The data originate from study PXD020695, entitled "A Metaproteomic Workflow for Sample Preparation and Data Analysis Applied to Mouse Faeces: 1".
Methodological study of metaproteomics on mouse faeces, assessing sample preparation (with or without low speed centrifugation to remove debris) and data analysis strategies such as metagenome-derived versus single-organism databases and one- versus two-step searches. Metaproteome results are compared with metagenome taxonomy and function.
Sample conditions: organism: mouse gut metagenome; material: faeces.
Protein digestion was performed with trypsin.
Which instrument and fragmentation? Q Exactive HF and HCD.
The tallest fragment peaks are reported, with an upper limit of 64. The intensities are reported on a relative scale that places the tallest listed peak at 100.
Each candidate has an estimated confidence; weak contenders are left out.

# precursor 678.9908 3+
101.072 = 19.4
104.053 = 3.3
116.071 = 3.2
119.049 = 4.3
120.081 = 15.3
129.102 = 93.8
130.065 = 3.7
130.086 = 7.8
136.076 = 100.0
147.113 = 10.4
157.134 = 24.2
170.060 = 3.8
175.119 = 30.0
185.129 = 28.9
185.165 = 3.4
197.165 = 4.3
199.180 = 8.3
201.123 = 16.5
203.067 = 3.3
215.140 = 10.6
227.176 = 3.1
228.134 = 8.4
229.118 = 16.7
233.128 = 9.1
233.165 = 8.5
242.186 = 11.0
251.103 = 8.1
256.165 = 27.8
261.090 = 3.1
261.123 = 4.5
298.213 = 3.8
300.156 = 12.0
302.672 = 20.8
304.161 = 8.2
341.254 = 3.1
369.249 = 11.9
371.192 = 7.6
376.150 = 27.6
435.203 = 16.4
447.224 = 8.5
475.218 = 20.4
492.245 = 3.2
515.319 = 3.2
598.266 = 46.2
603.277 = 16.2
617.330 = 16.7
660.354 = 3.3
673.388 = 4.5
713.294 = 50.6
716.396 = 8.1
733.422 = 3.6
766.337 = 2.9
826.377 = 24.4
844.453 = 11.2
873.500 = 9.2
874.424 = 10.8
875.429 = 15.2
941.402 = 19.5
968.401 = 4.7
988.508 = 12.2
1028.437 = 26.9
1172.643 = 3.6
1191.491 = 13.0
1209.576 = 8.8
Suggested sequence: KIPYDVQYSDIDYMER [0.99]
PTMs: none
Molecular formula: C91H135N21O30S
Monoisotopic mass: 2033.9404 Da
Backbone bonds with an ion: 12 of 15
Order not fixed by the main ion series: K1-I2, P3-D5
Peak labels:
imm Y 136.076
y5 713.294
y4 598.266
y1 175.119
int(PYD) 376.150
y8 1028.437
y6 826.377
int(PYDV) 475.218
y7 941.402
imm Q 101.072
b5 617.330
int(DI) 229.118
int(DI-28) 201.123
y3 435.203
int(PYDVQ) 603.277
y9 1191.491
b7 844.453
b2 242.186
int(PY-28) 233.128
b10 1209.576
int(VQ) 228.134
y2 304.161
int(YS) 251.103
b6 716.396
int(PY) 261.123
int(SD) 203.067
imm M 104.053
int(ME) 261.090
int(PYDVQY) 766.337